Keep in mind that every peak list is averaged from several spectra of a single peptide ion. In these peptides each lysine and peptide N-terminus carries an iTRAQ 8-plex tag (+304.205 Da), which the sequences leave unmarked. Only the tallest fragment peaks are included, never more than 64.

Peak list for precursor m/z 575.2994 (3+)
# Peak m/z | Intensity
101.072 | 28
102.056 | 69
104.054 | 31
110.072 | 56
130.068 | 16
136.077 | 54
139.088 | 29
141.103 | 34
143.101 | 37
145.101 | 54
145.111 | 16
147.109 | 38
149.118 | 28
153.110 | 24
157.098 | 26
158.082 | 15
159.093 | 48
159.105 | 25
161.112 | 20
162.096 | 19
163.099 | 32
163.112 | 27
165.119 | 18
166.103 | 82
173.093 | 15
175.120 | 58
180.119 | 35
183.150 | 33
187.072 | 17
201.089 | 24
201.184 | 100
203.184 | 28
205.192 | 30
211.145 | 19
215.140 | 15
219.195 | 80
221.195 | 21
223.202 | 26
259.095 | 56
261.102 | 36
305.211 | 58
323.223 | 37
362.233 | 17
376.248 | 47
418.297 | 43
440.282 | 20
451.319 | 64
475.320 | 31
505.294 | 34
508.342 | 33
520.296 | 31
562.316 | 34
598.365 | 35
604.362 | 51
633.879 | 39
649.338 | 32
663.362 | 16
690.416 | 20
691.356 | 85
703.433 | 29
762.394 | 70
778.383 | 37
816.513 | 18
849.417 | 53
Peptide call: AEGEALAEEMTLR (confidence 99%)
Mods: only the fixed ones; Elemental formula: C65[13C]7H122N19[15N]O26S; Cleavages seen: 10 of 12
What each peak is: {"y1": 175.120, "y4": 520.296, "y5": 649.338, "y6": 778.383, "y7": 849.417, "b1": 376.248, "b2": 505.294, "b3": 562.316, "b4": 691.356, "b5": 762.394, "a4": 663.362, "imm(E)": 102.056, "imm(M)": 104.054, "intact tag": 305.211}

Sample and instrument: The biological material was derived from Escherichia coli. The fragments were produced by HCD.